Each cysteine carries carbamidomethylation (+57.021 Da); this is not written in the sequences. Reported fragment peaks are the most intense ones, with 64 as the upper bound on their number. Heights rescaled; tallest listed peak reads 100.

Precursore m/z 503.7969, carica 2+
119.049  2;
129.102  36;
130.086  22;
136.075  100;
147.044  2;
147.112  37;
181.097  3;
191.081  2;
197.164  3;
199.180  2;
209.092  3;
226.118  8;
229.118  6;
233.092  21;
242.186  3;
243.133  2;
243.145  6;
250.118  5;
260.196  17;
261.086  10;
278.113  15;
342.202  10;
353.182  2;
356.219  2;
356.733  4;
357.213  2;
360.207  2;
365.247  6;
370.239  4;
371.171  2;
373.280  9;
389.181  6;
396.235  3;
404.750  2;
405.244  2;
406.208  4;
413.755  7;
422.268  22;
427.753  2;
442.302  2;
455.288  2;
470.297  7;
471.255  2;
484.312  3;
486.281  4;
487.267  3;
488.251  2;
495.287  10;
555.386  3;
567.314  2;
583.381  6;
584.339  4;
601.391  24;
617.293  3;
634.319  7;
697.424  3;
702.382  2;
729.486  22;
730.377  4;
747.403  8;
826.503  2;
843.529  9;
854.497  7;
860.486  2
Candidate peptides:
#1 YNKVEIIK	0.99
Mods: none | Calculated monoisotopic mass: 1005.5859 Da | Share of listed intensity explained: 83% | Bonds covered: 6 of 7 | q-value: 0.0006 | From protein: Ankyrin (Fjoh_2730, A5FGC1) | Taxon: Flavobacterium johnsoniae | Precursor neutral mass: 1005.579 Da | Order not fixed by the main ion series: V4-E5
Fragment ions: 129.102 y1-H2O, 130.086 y1-NH3, 136.075 immonium Y, 147.112 y1, 229.118 internal VE, 242.186 y2-H2O, 243.133 internal EI, 243.145 internal NK, 250.118 a2, 260.196 y2, 261.086 b2-NH3, 278.113 b2, 342.202 internal VEI, 356.219 internal EII, 356.733 y6-NH3²⁺, 357.213 internal KVE, 365.247 y6²⁺, 373.280 y3, 389.181 b3-NH3, 406.208 b3, 413.755 y7-NH3²⁺, 422.268 y7²⁺, 455.288 internal VEII, 470.297 internal KVEI, 471.255 internal NKVE, 484.312 y4-H2O, 487.267 b4-H2O, 488.251 b4-NH3, 495.287 precursor-NH3²⁺, 583.381 y5-H2O, 601.391 y5, 617.293 b5-NH3, 634.319 b5, 729.486 y6, 730.377 b6-NH3, 747.403 b6, 826.503 y7-NH3, 843.529 y7, 860.486 b7

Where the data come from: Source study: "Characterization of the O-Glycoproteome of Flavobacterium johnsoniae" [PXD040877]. The sample under study is from Flavobacterium johnsoniae UW101. Sample details: strain: UW101; material: soluble fraction; extract: SDS-PAGE gel bands, trypsin digest. enzyme=trypsin. Tandem mass spectra were obtained on Orbitrap Fusion Lumos.